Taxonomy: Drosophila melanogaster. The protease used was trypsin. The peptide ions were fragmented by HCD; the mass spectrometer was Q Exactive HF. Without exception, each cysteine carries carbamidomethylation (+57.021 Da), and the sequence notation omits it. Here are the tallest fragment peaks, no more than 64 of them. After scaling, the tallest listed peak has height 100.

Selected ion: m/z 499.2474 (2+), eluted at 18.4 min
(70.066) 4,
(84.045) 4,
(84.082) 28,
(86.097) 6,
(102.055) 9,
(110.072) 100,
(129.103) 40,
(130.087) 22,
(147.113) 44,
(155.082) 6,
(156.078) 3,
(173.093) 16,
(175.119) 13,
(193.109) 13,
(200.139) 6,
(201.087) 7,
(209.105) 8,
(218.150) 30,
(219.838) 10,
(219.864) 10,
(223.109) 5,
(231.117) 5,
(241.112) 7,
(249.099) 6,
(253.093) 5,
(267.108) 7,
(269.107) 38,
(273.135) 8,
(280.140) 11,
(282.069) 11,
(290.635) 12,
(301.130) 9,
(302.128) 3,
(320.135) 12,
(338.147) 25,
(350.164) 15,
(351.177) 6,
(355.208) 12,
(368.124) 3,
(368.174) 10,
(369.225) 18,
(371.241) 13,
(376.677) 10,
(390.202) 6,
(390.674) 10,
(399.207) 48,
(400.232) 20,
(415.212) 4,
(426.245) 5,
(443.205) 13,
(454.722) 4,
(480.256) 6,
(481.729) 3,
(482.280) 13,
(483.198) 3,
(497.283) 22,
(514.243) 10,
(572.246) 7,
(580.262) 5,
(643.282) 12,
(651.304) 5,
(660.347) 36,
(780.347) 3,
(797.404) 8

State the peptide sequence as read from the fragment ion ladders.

The uncharged mass of the precursor at m/z 499.2474 (2+) is 996.480 Da.

y series, C-terminal end first, starting from the mass of water plus a proton (19.018):
y1 147.113: +128.095 = K
y2 218.150: +71.037 = A
y3 355.208: +137.058 = H
y4 426.245: +71.037 = A
y5 497.283: +71.038 = A
y6 660.347: +163.064 = Y
y7 797.404: +137.057 = H
Delta mass, final y ion to intact peptide (MH+): 200.08 = a gap that could be A + E

b series, read from the N-terminus, starting from a proton (1.007):
b2 201.087: +200.080 = a gap that could be A + E
b3 338.147: +137.060 = H
b5 572.246: +234.099 = a gap that could be A + Y, or F + S, or H + P
b6 643.282: +71.036 = A
b7 780.347: +137.065 = H
End of the b ladder to MH+ - H2O: 199.13 = a gap that could be A + K

Sequence with mass gaps: <gap 200.080>HYAAHAK.

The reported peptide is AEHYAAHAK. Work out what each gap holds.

The gap of 200.080 is AE, calculated 200.080.
Whole peptide: calculated 996.478 Da, measured 996.480.

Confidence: high
Ions assigned: 84.045: imm E-H2O, 84.082: imm K-NH3, 102.055: imm E, 110.072: imm H, 129.103: y1-H2O, 130.087: y1-NH3, 147.113: y1, 173.093: a2, 200.139: y2-H2O, 201.087: b2, 209.105: AH internal, 218.150: y2, 249.099: EH-H2O internal, 267.108: EH internal, 273.135: HY-CO internal, 280.140: AAH internal, 301.130: HY internal, 320.135: b3-H2O, 338.147: b3, 351.177: AAHA internal, 355.208: y3, 390.674: b7^2+, 399.207: y7^2+, 426.245: y4, 443.205: HYAA internal, 454.722: y8-H2O^2+, 480.256: y5-NH3, 483.198: b4-H2O, 497.283: y5, 572.246: b5, 643.282: b6, 660.347: y6, 780.347: b7, 797.404: y7